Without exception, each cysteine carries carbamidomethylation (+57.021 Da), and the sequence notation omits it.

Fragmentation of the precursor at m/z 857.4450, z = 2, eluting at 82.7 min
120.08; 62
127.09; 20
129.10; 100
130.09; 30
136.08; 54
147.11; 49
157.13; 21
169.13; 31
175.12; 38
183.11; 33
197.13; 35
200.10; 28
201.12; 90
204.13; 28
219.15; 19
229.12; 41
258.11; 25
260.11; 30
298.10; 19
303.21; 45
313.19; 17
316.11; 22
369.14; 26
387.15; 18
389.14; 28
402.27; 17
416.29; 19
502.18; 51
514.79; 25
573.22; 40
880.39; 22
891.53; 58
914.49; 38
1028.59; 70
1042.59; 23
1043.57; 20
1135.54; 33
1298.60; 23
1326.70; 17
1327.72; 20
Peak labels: [(129.10, "y1-H2O"), (130.09, "y1-NH3"), (136.08, "Y immonium"), (147.11, "y1"), (258.11, "int. ADA"), (298.10, "b3-H2O"), (313.19, "int. GIAA"), (316.11, "b3"), (369.14, "b4-H2O"), (387.15, "b4"), (416.29, "y4"), (502.18, "b5"), (514.79, "y10²⁺"), (573.22, "b6"), (880.39, "b9"), (891.53, "y9"), (1028.59, "y10"), (1135.54, "b12"), (1298.60, "b13")]
Sequence: [+42.0106]-ADSADAIHGIAAYLGVK [secure]
Modified residues: acetylation on the N-terminus
Share of listed intensity explained: 51%
Bonds covered: 10 of 16
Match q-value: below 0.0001
Precursor neutral mass: 1712.875 Da
Residues whose order the peaks leave open: A1-S3, I10-A12, L14-V16

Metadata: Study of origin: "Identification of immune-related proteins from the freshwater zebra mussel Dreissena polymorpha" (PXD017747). The sample was taken from Dreissena polymorpha. Proteins were subjected to digestion with trypsin. MS used: Q Exactive HF.